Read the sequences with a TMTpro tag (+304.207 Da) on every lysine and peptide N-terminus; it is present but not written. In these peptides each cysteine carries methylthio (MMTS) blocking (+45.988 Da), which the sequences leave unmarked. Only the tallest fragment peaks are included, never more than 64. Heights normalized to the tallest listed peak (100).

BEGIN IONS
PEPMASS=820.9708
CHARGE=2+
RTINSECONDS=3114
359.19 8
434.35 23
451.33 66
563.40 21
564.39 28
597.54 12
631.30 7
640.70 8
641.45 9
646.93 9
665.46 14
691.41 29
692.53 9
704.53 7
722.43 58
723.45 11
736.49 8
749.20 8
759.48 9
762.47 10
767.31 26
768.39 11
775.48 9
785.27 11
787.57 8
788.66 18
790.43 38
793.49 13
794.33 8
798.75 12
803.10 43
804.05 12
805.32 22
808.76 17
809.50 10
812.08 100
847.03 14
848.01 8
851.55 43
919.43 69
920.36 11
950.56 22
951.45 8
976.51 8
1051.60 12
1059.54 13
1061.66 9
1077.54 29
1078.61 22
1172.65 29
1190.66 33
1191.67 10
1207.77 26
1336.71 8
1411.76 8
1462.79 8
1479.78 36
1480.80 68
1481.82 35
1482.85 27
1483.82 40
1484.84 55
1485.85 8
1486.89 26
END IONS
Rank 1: EEQVEGTIK (confidence 99%)
Modifications: only the fixed ones; Calculated mass: 1639.9278 Da; Bond coverage: 8 of 8; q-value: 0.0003; Taxon: Homo sapiens; Order taken from the database: none
Assigned peaks: 434.35 b1 or y1-NH3 | 451.33 y1 | 563.40 b2 | 564.39 y2 | 665.46 y3 | 691.41 b3 | 692.53 b3 isotope | 704.53 y4-H2O | 722.43 y4 | 723.45 y4 isotope | 762.47 a4 | 790.43 b4 | 812.08 prec-H2O++ | 851.55 y5 | 919.43 b5 | 920.36 b5 isotope | 950.56 y6 | 951.45 y6 isotope | 976.51 b6 | 1059.54 b7-H2O | 1061.66 y7-NH3 | 1077.54 b7 | 1078.61 y7 | 1172.65 b8-H2O | 1190.66 b8 | 1191.67 b8 isotope | 1207.77 y8

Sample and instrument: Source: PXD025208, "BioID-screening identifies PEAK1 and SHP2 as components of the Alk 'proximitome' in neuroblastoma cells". Sample source (organism): Homo sapiens. Conditions of this sample: strain: neuroblastoma cell line expressing inducible ALK-BirA*; material: cells; extract: streptavidin pull-down of biotinylated proteins. Proteolysis: trypsin. Instrument: Orbitrap Fusion Lumos (fragmentation by CID). Fragment tolerance: 0.5 m/z.